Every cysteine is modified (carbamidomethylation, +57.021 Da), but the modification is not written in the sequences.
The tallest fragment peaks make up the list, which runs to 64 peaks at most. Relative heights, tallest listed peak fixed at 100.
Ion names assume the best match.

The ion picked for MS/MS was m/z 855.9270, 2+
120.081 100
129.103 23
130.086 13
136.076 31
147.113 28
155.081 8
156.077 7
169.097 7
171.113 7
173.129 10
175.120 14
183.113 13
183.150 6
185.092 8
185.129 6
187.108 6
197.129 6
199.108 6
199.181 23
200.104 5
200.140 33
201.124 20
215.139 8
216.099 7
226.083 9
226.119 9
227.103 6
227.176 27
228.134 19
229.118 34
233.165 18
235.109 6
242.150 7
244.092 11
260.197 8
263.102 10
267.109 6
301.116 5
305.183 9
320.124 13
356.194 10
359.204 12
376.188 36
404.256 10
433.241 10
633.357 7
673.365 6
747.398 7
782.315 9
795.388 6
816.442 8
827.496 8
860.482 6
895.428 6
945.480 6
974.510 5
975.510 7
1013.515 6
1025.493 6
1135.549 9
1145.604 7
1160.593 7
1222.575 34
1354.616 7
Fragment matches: {"y1 +K": 147.113, "y3 +SA": 305.183, "y4 +Q": 433.241, "y6 +SL": 633.357, "y7 +N": 747.398, "y8 +L": 860.482, "y9 +D": 975.510, "y10 +C": 1135.549, "y11 +S": 1222.575, "b2 +ID": 229.118, "b3 +F": 376.188, "y1-H2O": 129.103, "y1-NH3": 130.086, "y2-H2O": 200.140, "a2": 201.124, "immonium F": 120.081}
Plausible peptides:
#1 IDFISCDLNSLQSAK | secure
Modified residues: only the fixed ones | Formula: C73H119N19O26S | Calculated mass: 1709.8294 Da | Precursor error: +5.8 ppm | Matched intensity: 45% | Cleavages seen: 11 of 14 | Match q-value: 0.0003 | Protein: DeHydrogenases, Short chain (CELE_F32A5.8, Q95QH4) | Location: 89-103 | Residues the ladder does not order: I1-D2, S10-L11, S13-A14

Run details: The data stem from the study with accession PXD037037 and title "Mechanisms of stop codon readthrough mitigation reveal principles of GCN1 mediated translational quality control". The study's record names Caenorhabditis elegans and Homo sapiens. The proteins were cleaved with trypsin. Fragmentation by HCD; spectra measured on Q Exactive HF.